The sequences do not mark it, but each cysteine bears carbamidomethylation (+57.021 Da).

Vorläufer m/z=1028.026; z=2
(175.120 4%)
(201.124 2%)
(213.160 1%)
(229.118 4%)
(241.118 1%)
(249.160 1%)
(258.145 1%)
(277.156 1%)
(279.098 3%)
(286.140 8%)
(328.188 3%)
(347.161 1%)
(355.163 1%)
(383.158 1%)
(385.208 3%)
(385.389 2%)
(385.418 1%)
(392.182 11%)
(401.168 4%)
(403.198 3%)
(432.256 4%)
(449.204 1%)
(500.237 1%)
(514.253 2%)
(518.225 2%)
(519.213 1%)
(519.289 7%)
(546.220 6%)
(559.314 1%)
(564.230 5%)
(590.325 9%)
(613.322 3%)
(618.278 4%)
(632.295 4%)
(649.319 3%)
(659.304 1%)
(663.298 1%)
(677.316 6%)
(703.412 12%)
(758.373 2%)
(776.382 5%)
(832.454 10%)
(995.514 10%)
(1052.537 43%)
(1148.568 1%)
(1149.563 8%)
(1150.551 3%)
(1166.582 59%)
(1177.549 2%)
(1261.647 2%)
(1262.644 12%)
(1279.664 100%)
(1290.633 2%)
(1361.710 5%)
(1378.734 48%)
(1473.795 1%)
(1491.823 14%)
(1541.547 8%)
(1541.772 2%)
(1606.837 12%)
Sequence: GDLYDLVLNGYELASGSIR, probability 0.50; alternatively GDLYDLVLNGYEIASGSIR, probability 0.50
Fragment annotation, taking the likeliest candidate: 175.120 y1, 432.256 y4, 519.289 y5, 590.325 y6, 703.412 y7, 832.454 y8, 995.514 y9, 1052.537 y10, 1166.582 y11, 1279.664 y12, 1378.734 y13, 1491.823 y14, 1606.837 y15, 286.140 b3, 449.204 b4, 564.230 b5, 677.316 b6, 776.382 b7, 1148.568 y11-H2O, 1149.563 y11-NH3, 1261.647 y12-H2O, 1262.644 y12-NH3, 1361.710 y13-NH3, 1473.795 y14-H2O, 546.220 b5-H2O, 659.304 b6-H2O, 758.373 b7-H2O, 258.145 a3, 649.319 a6, 201.124 internal SI, 213.160 internal LV, 229.118 internal DL, 249.160 internal LY-CO, 277.156 internal LY, 279.098 internal YD, 328.188 internal DLV, 392.182 internal DLY

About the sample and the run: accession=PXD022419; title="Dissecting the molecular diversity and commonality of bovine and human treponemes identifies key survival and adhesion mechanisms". Experimental condition: organism: Treponema phagedenis; material: cell pellet. Digested with trypsin. The instrument used was Q Exactive.